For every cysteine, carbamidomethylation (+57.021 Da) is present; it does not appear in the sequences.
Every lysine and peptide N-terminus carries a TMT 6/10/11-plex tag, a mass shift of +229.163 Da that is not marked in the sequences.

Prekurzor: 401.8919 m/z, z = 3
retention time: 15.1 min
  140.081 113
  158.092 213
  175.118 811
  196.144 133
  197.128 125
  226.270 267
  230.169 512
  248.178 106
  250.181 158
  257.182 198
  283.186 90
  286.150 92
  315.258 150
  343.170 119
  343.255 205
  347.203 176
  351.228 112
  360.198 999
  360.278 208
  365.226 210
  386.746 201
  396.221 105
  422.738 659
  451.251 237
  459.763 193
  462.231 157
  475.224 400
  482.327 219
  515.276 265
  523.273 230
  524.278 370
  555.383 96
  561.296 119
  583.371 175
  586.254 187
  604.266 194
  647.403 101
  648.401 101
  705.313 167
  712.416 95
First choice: LRTEDGQR [confident]
PTMs: only the fixed ones; Calculated mass: 1202.6570 Da; Error: -2.6 ppm; Cleavages seen: 7 of 7; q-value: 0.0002; Source protein: Protein strawberry notch homolog 1 (SBNO1, A3KN83); Protein positions: 1337-1344; Neutral mass: 1202.654 Da
Ions assigned: y1-NH3 at 158.092, y1 at 175.118, cleaved tag at 230.169, b2²⁺ at 250.181, y2-NH3 at 286.150, a1 at 315.258, y3-NH3 at 343.170, b1 at 343.255, y3 at 360.198, b4²⁺ at 365.226, b5²⁺ at 422.738, b6²⁺ at 451.251, y4 at 475.224, b2-NH3 at 482.327, b7²⁺ at 515.276, b3-NH3 at 583.371, y5-H2O at 586.254, y5 at 604.266, y6 at 705.313, b4-NH3 at 712.416

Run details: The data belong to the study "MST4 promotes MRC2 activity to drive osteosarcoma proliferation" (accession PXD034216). The biological material was derived from Homo sapiens. Recorded for this sample: strain: SaOS-2; material: osteosarcoma cells; tmt mix: MST4 overexpression and empty vector control, three replicates each. The protease used was trypsin. MS/MS on Orbitrap Fusion, fragmentation by HCD.